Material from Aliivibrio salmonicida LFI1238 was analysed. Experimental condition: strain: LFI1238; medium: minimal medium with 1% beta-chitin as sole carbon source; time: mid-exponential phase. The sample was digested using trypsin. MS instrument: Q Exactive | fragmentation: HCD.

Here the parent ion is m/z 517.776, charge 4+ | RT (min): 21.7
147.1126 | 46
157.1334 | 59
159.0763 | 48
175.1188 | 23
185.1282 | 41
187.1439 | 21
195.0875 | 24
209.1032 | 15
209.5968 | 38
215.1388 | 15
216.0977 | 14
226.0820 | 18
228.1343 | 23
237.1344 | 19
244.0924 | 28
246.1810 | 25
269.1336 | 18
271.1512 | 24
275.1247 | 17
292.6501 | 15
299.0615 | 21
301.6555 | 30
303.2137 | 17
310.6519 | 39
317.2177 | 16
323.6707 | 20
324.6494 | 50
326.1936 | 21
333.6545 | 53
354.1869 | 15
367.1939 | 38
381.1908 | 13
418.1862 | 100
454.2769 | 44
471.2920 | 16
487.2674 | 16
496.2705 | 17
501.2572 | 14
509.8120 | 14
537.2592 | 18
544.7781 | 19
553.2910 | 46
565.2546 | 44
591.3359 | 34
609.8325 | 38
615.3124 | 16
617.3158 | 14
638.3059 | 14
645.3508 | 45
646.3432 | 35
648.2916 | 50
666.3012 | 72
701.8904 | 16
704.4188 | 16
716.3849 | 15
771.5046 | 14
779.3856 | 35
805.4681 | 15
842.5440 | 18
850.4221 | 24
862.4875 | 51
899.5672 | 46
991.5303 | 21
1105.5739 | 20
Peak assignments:
* 147.1126 = y1
* 246.1810 = y2
* 317.2177 = y3
* 454.2769 = y4
* 591.3359 = y5
* 704.4188 = y6
* 805.4681 = y7
* 862.4875 = y8
* 991.5303 = y9
* 496.2705 = y9^2
* 1105.5739 = y10
* 553.2910 = y10^2
* 609.8325 = y11^2
* 645.3508 = y12^2
* 701.8904 = y13^2
* 271.1512 = b2
* 418.1862 = b3
* 209.5968 = b3^2
* 565.2546 = b4
* 666.3012 = b5
* 333.6545 = b5^2
* 779.3856 = b6
* 850.4221 = b7
* 487.2674 = y9-18^2
* 544.7781 = y10-17^2
* 354.1869 = b3-64
* 501.2572 = b4-64
* 648.2916 = b5-18
* 324.6494 = b5-18^2
* 381.1908 = b6-18^2
* 537.2592 = a4
* 638.3059 = a5
* 157.1334 = IA-28 internal
* 159.0763 = GT internal
* 185.1282 = IA internal
* 187.1439 = TI-28 internal
* 209.1032 = HA internal
* 215.1388 = TI internal
* 216.0977 = NE-28 internal
* 226.0820 = NE-18 internal
* 228.1343 = LN internal
* 244.0924 = NE internal
* 275.1247 = HH internal
Peptide candidates:
- RNM[Oxidation]FTIALNEGTLHHAVK | 0.99
Modifications: oxidation on M3
Calculated monoisotopic mass: 2067.0684 Da
Share of listed intensity explained: 74%
Bond coverage: 16 of 17
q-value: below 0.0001
Taxon: Aliivibrio salmonicida
Measured neutral mass: 2067.075 Da
Residues the ladder does not order: R1-N2